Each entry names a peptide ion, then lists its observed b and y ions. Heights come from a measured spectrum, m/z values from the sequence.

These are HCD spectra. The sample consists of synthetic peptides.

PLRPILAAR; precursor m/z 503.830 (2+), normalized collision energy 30
```
mass=175.119, height=58 <y1>
mass=211.144, height=13 <b2>
mass=345.737, height=7 <b6++>
mass=367.245, height=42 <b3>
mass=381.255, height=4 <b7++>
mass=398.761, height=11 <y7++>
mass=416.774, height=2 <b8++>
mass=455.303, height=7 <y8++>
mass=577.382, height=4 <b5>
mass=640.414, height=100 <y6>
mass=690.466, height=10 <b6>
mass=761.503, height=23 <b7>
mass=832.540, height=26 <b8>
```

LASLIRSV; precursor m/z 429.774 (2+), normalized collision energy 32
```
mass=185.128, height=21 <b2>
mass=272.160, height=6 <b3>
mass=294.197, height=1 <y5++>
mass=361.219, height=8 <y3>
mass=474.303, height=28 <y4>
mass=587.388, height=14 <y5>
mass=674.420, height=100 <y6>
mass=745.457, height=40 <y7>
```

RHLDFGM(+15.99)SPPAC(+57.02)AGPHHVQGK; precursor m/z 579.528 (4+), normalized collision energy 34
```
mass=147.113, height=28 <y1>
mass=204.134, height=20 <y2>
mass=216.134, height=8 <y4++>
mass=261.643, height=14 <b4++>
mass=294.167, height=14 <b2>
mass=332.193, height=20 <y3>
mass=363.688, height=57 <b6++>
mass=407.251, height=11 <b3>
mass=431.261, height=13 <y4>
mass=437.205, height=35 <b7++>
mass=452.559, height=33 <y13+++>
mass=480.721, height=8 <b8++>
mass=522.278, height=55 <b4>
mass=529.248, height=7 <b9++>
mass=545.764, height=15 <y10++>
mass=568.320, height=19 <y5>
mass=577.774, height=6 <b10++>
mass=581.283, height=16 <y11++>
mass=613.293, height=5 <b11++>
mass=629.809, height=83 <y12++>
mass=669.347, height=26 <b5>
mass=678.336, height=100 <y13++>
mass=721.852, height=14 <y14++>
mass=726.368, height=78 <b6>
mass=795.369, height=6 <y15++>
mass=802.432, height=10 <y7>
mass=859.453, height=15 <y8>
mass=873.404, height=15 <b7>
mass=874.393, height=10 <b16++>
mass=897.414, height=6 <y17++>
mass=960.436, height=12 <b8>
mass=1090.521, height=7 <y10>
mass=1161.558, height=5 <y11>
mass=1258.611, height=17 <y12>
```

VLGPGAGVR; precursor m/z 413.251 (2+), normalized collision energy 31
```
mass=175.119, height=3 <y1>
mass=213.160, height=13 <b2>
mass=270.181, height=3 <b3>
mass=278.664, height=29 <y6++>
mass=307.174, height=8 <y7++>
mass=331.209, height=5 <y3>
mass=402.246, height=3 <y4>
mass=459.267, height=17 <y5>
mass=556.320, height=17 <y6>
mass=613.342, height=100 <y7>
mass=726.426, height=14 <y8>
```

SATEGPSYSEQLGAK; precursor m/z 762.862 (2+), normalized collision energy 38
```
mass=147.113, height=34 <y1>
mass=159.076, height=84 <b2>
mass=218.150, height=18 <y2>
mass=260.124, height=47 <b3>
mass=275.171, height=84 <y3>
mass=388.255, height=71 <y4>
mass=389.167, height=3 <b4>
mass=446.188, height=3 <b5>
mass=516.314, height=39 <y5>
mass=540.272, height=18 <y10++>
mass=568.783, height=3 <y11++>
mass=645.357, height=37 <y6>
mass=732.389, height=100 <y7>
mass=895.452, height=57 <y8>
mass=982.484, height=53 <y9>
mass=1079.537, height=55 <y10>
mass=1136.558, height=63 <y11>
mass=1265.601, height=9 <y12>
```

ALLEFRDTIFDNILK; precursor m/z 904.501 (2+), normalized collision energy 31
```
mass=147.113, height=63 <y1>
mass=185.128, height=37 <b2>
mass=260.197, height=97 <y2>
mass=298.213, height=17 <b3>
mass=373.281, height=14 <y3>
mass=427.255, height=11 <b4>
mass=473.753, height=6 <b8++>
mass=487.324, height=43 <y4>
mass=530.295, height=6 <b9++>
mass=602.351, height=14 <y5>
mass=603.830, height=3 <b10++>
mass=661.343, height=29 <b11++>
mass=691.377, height=11 <y11++>
mass=718.364, height=23 <b12++>
mass=730.425, height=9 <b6>
mass=749.419, height=17 <y6>
mass=774.906, height=17 <b13++>
mass=812.441, height=3 <y13++>
mass=845.452, height=17 <b7>
mass=862.503, height=3 <y7>
mass=946.499, height=20 <b8>
mass=963.551, height=3 <y8>
mass=1059.583, height=63 <b9>
mass=1078.578, height=6 <y9>
mass=1206.652, height=46 <b10>
mass=1321.679, height=97 <b11>
mass=1381.747, height=6 <y11>
mass=1435.722, height=100 <b12>
mass=1510.790, height=3 <y12>
mass=1548.806, height=46 <b13>
mass=1623.874, height=6 <y13>
mass=1661.890, height=23 <b14>
```

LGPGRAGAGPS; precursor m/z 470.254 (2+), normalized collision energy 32
```
mass=106.050, height=3 <y1>
mass=171.113, height=11 <b2>
mass=203.103, height=63 <y2>
mass=260.124, height=16 <y3>
mass=385.201, height=100 <y9++>
mass=413.712, height=32 <y10++>
mass=459.220, height=2 <y6>
mass=481.288, height=5 <b5>
mass=552.325, height=1 <b6>
mass=609.347, height=4 <b7>
mass=615.321, height=4 <y7>
mass=672.342, height=31 <y8>
mass=680.384, height=15 <b8>
mass=737.405, height=56 <b9>
mass=769.395, height=53 <y9>
mass=826.417, height=81 <y10>
```

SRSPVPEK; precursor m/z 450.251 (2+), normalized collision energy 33
```
mass=147.113, height=28 <y1>
mass=214.616, height=1 <b4++>
mass=244.140, height=4 <b2>
mass=276.155, height=8 <y2>
mass=312.677, height=5 <b6++>
mass=331.172, height=6 <b3>
mass=373.208, height=37 <y3>
mass=428.225, height=3 <b4>
mass=527.294, height=100 <b5>
mass=624.346, height=2 <b6>
mass=656.361, height=3 <y6>
mass=753.389, height=25 <b7>
```

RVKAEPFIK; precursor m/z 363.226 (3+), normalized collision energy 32
```
mass=147.113, height=100 <y1>
mass=228.158, height=35 <b4++>
mass=252.663, height=34 <y4++>
mass=256.177, height=91 <b2>
mass=260.197, height=77 <y2>
mass=292.679, height=20 <b5++>
mass=341.206, height=60 <b6++>
mass=384.272, height=69 <b3>
mass=407.265, height=33 <y3>
mass=414.740, height=68 <b7++>
mass=455.309, height=38 <b4>
mass=504.318, height=87 <y4>
mass=584.352, height=94 <b5>
mass=704.398, height=8 <y6>
mass=828.473, height=35 <b7>
```

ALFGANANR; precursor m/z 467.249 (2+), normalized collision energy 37
```
mass=175.119, height=18 <y1>
mass=185.128, height=20 <b2>
mass=289.162, height=5 <y2>
mass=360.199, height=8 <y3>
mass=474.242, height=19 <y4>
mass=545.279, height=22 <y5>
mass=602.300, height=100 <y6>
mass=749.369, height=80 <y7>
```

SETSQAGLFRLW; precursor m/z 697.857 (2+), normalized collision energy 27
```
mass=205.097, height=13 <y1>
mass=217.082, height=36 <b2>
mass=318.130, height=20 <b3>
mass=318.181, height=12 <y2>
mass=405.162, height=6 <b4>
mass=474.282, height=21 <y3>
mass=495.780, height=3 <y8++>
mass=533.220, height=9 <b5>
mass=539.270, height=8 <b10++>
mass=589.819, height=19 <y10++>
mass=595.812, height=4 <b11++>
mass=604.257, height=13 <b6>
mass=621.351, height=39 <y4>
mass=661.279, height=2 <b7>
mass=734.435, height=14 <y5>
mass=774.363, height=4 <b8>
mass=791.456, height=100 <y6>
mass=862.493, height=99 <y7>
mass=921.431, height=2 <b9>
mass=990.552, height=36 <y8>
mass=1077.584, height=41 <y9>
mass=1178.632, height=22 <y10>
mass=1190.616, height=11 <b11>
```

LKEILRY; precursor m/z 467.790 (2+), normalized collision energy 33
```
mass=182.081, height=4 <y1>
mass=242.186, height=8 <b2>
mass=338.182, height=3 <y2>
mass=371.229, height=5 <b3>
mass=377.253, height=1 <b6++>
mass=411.248, height=21 <y6++>
mass=451.266, height=9 <y3>
mass=564.350, height=24 <y4>
mass=693.393, height=100 <y5>
mass=821.488, height=13 <y6>
```

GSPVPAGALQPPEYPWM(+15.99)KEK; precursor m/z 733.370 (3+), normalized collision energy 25
```
mass=242.114, height=7 <b3>
mass=341.182, height=13 <b4>
mass=660.818, height=9 <y10++>
mass=834.418, height=2 <y6>
mass=845.419, height=5 <y14++>
mass=880.937, height=2 <y15++>
mass=929.464, height=100 <y16++>
mass=978.998, height=3 <y17++>
mass=1027.524, height=4 <y18++>
mass=1320.629, height=12 <y10>
```